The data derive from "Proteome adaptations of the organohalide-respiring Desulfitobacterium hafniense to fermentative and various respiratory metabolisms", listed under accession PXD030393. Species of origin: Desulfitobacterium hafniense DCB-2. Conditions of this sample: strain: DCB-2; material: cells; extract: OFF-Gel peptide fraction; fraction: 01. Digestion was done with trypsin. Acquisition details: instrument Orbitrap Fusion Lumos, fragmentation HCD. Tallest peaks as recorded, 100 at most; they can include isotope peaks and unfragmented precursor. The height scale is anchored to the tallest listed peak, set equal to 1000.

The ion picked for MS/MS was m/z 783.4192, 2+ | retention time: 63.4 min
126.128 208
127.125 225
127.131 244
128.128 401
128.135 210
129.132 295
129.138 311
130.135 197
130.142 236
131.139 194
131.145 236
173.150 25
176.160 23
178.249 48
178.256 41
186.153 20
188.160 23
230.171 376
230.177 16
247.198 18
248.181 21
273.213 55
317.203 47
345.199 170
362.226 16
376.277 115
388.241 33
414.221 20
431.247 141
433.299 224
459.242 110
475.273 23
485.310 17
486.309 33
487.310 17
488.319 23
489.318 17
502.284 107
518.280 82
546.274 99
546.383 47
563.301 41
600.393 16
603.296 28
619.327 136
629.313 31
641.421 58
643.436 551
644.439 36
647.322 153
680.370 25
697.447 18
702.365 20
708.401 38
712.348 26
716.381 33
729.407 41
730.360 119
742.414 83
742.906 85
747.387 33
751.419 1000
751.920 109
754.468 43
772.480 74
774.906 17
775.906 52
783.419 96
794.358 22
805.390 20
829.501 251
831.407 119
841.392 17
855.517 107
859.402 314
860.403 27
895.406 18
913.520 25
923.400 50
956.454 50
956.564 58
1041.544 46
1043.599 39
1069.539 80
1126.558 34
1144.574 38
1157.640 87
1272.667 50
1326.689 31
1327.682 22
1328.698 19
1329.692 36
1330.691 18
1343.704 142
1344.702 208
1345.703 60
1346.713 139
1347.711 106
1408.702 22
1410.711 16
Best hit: (+229.16)-DNSTM(+15.99)EPLGK(+229.16)
Assignment confidence: secure, 99%
Alternative assignments: n/a
PTMs: a TMT 6/10/11-plex tag on the N-terminus, oxidation on M5 and a TMT 6/10/11-plex tag on K10
Monoisotopic mass: 1564.8173 Da
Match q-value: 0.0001
Source protein: Putative zinc-finger domain-containing protein (Dhaf_3163, B8G1D3)
Position in protein: 200-209
Species: Desulfitobacterium hafniense
Order taken from the database: none
Interpreted peaks: reporter ion (126.128), reporter ion (127.125), reporter ion (127.131), reporter ion (128.128), reporter ion (128.135), reporter ion (129.132), reporter ion (129.138), reporter ion (130.135), reporter ion (130.142), reporter ion (131.139), reporter ion (131.145), cleaved tag (230.171), a(1) (317.203), b(1) (345.199), y(1) (376.277), a(2) (431.247), y(2) (433.299), b(2) (459.242), a(3) (518.280), b(3) (546.274), y(3) (546.383), a(4) (619.327), b(4)-H2O (629.313), y(4) (643.436), y(4) 13C (644.439), b(4) (647.322), b(5)-CH4SO (730.360), precursor-CH4SO²⁺ (751.419), precursor-CH4SO²⁺ 13C (751.920), y(5)-H2O (754.468), y(5) (772.480), precursor-NH3²⁺ (774.906), precursor²⁺ (783.419), b(5) (794.358), y(6)-CH4SO (855.517), b(6)-CH4SO (859.402), b(6)-CH4SO 13C (860.403), a(6) (895.406), b(6) (923.400), b(7)-CH4SO (956.454), y(7)-CH4SO (956.564), y(8)-CH4SO (1043.599), b(8)-CH4SO (1069.539), b(9)-CH4SO (1126.558), y(9)-CH4SO (1157.640)